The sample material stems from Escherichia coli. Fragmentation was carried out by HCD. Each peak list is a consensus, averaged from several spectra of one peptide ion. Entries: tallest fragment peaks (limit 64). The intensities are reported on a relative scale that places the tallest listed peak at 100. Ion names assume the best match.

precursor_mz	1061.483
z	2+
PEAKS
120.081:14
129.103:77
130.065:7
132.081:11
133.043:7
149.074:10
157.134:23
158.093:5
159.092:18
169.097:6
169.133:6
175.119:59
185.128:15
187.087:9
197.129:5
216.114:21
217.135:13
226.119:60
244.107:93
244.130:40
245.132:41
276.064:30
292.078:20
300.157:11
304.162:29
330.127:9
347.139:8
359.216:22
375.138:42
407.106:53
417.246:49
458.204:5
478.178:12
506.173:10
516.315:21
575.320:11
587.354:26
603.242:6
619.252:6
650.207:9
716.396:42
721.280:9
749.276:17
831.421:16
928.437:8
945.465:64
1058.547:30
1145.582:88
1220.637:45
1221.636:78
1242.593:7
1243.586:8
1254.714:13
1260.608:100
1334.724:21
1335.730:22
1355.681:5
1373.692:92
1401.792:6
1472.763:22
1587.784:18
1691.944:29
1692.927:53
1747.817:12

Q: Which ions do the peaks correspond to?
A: y1 +R 175.12; y2 +E 304.16; y3 +I 417.25; y4 +V 516.32; y5 +A 587.35; y6 +E 716.40; y7 +D 831.42; y8 +N 945.47; y9 +I 1058.55; y10 +S 1145.58; y11 +D 1260.61; y12 +L 1373.69; y13 +V 1472.76; y14 +D 1587.78; y15 +C[Carbamidomethyl] 1747.82; b2 +GW 244.11; b5 +MC[Carbamidomethyl]D 650.21; b6 +V 749.28; y1-NH3 158.09; y8-NH3 928.44; y11-H2O 1242.59; y11-NH3 1243.59; y12-H2O 1355.68; a2 216.11; a6 721.28; int C[Carbamidomethyl]D 276.06; int MC[Carbamidomethyl] 292.08; int EAV 300.16; int C[Carbamidomethyl]DV 375.14; int MC[Carbamidomethyl]D 407.11; int MC[Carbamidomethyl]DV 506.17; imm. C(cam) 133.04; imm. W 159.09

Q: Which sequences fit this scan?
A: GWMC[Carbamidomethyl]DVLDSINDEAVIER
Confidence in the match: 99%

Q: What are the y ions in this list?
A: y1, y2, y3, y4, y5, y6, y7, y8, y9, y10, y11, y12, y13, y14 and y15.

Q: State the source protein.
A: Serine hydroxymethyltransferase (glyA, P0A825), residues 384 to 401.